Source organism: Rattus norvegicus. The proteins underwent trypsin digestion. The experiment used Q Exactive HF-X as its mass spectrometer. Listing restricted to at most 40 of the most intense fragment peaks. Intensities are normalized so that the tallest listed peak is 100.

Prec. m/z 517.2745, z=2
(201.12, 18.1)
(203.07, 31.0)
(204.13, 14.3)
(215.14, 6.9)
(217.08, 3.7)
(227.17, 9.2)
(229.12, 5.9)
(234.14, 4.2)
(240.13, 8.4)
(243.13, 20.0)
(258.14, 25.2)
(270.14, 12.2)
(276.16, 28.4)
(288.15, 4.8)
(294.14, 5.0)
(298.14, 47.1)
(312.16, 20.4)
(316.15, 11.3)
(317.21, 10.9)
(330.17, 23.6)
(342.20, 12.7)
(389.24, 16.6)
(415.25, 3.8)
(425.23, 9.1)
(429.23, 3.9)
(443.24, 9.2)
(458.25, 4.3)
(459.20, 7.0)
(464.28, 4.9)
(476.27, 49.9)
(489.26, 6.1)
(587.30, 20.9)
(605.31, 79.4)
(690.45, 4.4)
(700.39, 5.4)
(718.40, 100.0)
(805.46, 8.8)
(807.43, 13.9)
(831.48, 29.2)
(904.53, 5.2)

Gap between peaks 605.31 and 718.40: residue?
Peak-to-peak difference 113.09; matches leucine or isoleucine (L/I), residue mass 113.08.

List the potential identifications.
DSLLESLEK (99%)

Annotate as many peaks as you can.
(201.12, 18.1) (unassigned)
(203.07, 31.0) (b2)
(204.13, 14.3) (unassigned)
(215.14, 6.9) (unassigned)
(217.08, 3.7) (int ES)
(227.17, 9.2) (unassigned)
(229.12, 5.9) (unassigned)
(234.14, 4.2) (unassigned)
(240.13, 8.4) (unassigned)
(243.13, 20.0) (unassigned)
(258.14, 25.2) (y2-H2O)
(270.14, 12.2) (unassigned)
(276.16, 28.4) (y2)
(288.15, 4.8) (a3)
(294.14, 5.0) (unassigned)
(298.14, 47.1) (b3-H2O)
(312.16, 20.4) (unassigned)
(316.15, 11.3) (b3)
(317.21, 10.9) (unassigned)
(330.17, 23.6) (unassigned)
(342.20, 12.7) (unassigned)
(389.24, 16.6) (y3)
(415.25, 3.8) (unassigned)
(425.23, 9.1) (unassigned)
(429.23, 3.9) (b4)
(443.24, 9.2) (unassigned)
(458.25, 4.3) (unassigned)
(459.20, 7.0) (unassigned)
(464.28, 4.9) (unassigned)
(476.27, 49.9) (y4)
(489.26, 6.1) (unassigned)
(587.30, 20.9) (y5-H2O)
(605.31, 79.4) (y5)
(690.45, 4.4) (unassigned)
(700.39, 5.4) (y6-H2O)
(718.40, 100.0) (y6)
(805.46, 8.8) (unassigned)
(807.43, 13.9) (unassigned)
(831.48, 29.2) (y7)
(904.53, 5.2) (unassigned)

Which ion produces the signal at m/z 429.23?
The annotation at m/z 429.23 is b4, which stands for the first 4 residues (DSLL), charge 1+.

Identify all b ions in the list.
b2, b3 and b4.

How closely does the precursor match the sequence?
Theory gives m/z 517.2742; the error is then +0.5 ppm.

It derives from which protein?
Heterogeneous nuclear ribonucleoprotein C (Hnrnpc, G3V9R8), residues 194 to 202.